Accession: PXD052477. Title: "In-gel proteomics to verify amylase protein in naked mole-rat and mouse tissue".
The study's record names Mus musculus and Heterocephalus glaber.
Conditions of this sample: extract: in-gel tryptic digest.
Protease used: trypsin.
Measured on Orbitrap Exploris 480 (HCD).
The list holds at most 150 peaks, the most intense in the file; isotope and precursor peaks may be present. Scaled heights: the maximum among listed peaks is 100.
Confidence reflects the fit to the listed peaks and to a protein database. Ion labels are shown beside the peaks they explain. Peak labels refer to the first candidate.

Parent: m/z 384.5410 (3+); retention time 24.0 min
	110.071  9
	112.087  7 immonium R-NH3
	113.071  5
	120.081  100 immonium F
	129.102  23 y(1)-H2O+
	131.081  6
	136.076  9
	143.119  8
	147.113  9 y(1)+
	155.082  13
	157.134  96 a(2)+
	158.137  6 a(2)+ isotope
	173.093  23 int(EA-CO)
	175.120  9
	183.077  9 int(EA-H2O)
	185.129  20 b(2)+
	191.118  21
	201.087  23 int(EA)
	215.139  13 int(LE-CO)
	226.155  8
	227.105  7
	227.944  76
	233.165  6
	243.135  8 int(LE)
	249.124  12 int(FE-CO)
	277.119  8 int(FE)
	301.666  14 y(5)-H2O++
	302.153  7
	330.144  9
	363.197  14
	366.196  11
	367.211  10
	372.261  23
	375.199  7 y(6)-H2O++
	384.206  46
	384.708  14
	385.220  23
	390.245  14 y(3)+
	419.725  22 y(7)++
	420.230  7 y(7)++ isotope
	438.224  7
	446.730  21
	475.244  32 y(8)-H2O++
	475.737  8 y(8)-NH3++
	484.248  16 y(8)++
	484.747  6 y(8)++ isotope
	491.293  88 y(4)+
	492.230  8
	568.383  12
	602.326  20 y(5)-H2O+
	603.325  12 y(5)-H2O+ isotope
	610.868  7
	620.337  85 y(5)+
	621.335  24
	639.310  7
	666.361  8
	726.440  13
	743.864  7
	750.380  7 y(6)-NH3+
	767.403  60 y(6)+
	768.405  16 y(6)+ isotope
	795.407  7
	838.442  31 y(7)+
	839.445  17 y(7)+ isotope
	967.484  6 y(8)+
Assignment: ALEAFETSRK [99%]
Chemical formula: C50H82N14O17
Mass error: +2.5 ppm
Bond coverage: 7 of 9
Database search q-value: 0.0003